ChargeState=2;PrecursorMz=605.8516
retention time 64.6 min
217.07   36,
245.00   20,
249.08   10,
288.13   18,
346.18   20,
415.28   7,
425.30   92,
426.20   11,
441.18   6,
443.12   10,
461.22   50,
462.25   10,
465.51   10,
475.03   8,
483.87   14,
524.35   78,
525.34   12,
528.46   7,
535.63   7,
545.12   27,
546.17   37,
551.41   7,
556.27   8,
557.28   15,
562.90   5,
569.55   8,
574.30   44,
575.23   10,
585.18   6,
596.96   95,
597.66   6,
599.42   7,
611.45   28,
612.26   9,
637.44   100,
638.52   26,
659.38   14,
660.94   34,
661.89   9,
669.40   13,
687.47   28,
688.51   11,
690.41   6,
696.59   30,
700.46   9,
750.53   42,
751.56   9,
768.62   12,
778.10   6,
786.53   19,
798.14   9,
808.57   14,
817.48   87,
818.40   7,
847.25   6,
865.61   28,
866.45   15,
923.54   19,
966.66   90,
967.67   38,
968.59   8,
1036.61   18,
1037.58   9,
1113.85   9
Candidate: PFTDILVHLR
Reliability: secure
Modified residues: none; Molecular formula: C57H91N15O14; Monoisotopic mass: 1209.6870 Da; Precursor error: +1.4 ppm; Matched intensity: 69%; Bonds covered: 8 of 9; Peptide ends: one end was not made by the enzyme; Residues the ladder does not order: P1-F2
Assigned peaks:
217.07   36 <a2>,
245.00   20 <none>,
249.08   10 <none>,
288.13   18 <y2>,
346.18   20 <b3>,
415.28   7 <none>,
425.30   92 <y3>,
426.20   11 <y3 13C>,
441.18   6 <none>,
443.12   10 <b4-H2O>,
461.22   50 <b4>,
462.25   10 <b4 13C>,
465.51   10 <none>,
475.03   8 <none>,
483.87   14 <y8 2+>,
524.35   78 <y4>,
525.34   12 <y4 13C>,
528.46   7 <none>,
535.63   7 <none>,
545.12   27 <none>,
546.17   37 <none>,
551.41   7 <none>,
556.27   8 <b5-H2O>,
557.28   15 <y9 2+ or b5-NH3>,
562.90   5 <none>,
569.55   8 <none>,
574.30   44 <b5>,
575.23   10 <b5 13C>,
585.18   6 <none>,
596.96   95 <parent-H2O 2+>,
597.66   6 <none>,
599.42   7 <none>,
611.45   28 <none>,
612.26   9 <none>,
637.44   100 <y5>,
638.52   26 <y5 13C>,
659.38   14 <a6>,
660.94   34 <none>,
661.89   9 <none>,
669.40   13 <b6-H2O>,
687.47   28 <b6>,
688.51   11 <b6 13C>,
690.41   6 <none>,
696.59   30 <none>,
700.46   9 <none>,
750.53   42 <y6>,
751.56   9 <y6 13C>,
768.62   12 <none>,
778.10   6 <none>,
786.53   19 <b7>,
798.14   9 <none>,
808.57   14 <none>,
817.48   87 <none>,
818.40   7 <none>,
847.25   6 <none>,
865.61   28 <y7>,
866.45   15 <y7 13C>,
923.54   19 <b8>,
966.66   90 <y8>,
967.67   38 <y8 13C>,
968.59   8 <none>,
1036.61   18 <b9>,
1037.58   9 <b9 13C>,
1113.85   9 <none>

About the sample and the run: Taxonomy: Cutibacterium granulosum DSM 20700. The peptides come from proteins digested with trypsin. Acquired on Orbitrap Fusion Lumos with CID. Fragment m/z values are accurate only to about 0.5.